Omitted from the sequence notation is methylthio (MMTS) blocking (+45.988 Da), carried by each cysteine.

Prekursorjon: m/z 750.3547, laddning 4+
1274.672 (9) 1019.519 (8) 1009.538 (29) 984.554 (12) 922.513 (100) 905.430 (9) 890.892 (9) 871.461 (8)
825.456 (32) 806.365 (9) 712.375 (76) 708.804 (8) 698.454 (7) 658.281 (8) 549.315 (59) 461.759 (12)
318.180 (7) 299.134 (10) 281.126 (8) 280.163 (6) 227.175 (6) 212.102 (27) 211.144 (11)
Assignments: y5 = 549.315; y6 +Y = 712.375; y7 +L = 825.456; y8 +P = 922.513; y8(2+) = 461.759; y9 +S = 1009.538; b12(2+) = 708.804; internal-PL = 211.144; internal-NP = 212.102; internal-PNS-H2O = 281.126; internal-PNS = 299.134; internal-AVF = 318.180
Suggested sequence: DLSHM[Oxidation]VGHFQTM[Oxidation]FTNPNSPLYGAVFR
Match confidence: possible

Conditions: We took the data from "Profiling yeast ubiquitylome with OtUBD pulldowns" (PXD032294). The sample under study is from Saccharomyces cerevisiae. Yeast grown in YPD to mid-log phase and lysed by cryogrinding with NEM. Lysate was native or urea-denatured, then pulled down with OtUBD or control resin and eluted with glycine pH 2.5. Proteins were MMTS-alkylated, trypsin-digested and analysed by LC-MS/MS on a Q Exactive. The sample: material: whole cell lysate, affinity pulldown eluate; medium: YPD; time: mid-exponential phase. Digestion was done with trypsin. Instrument | Q Exactive.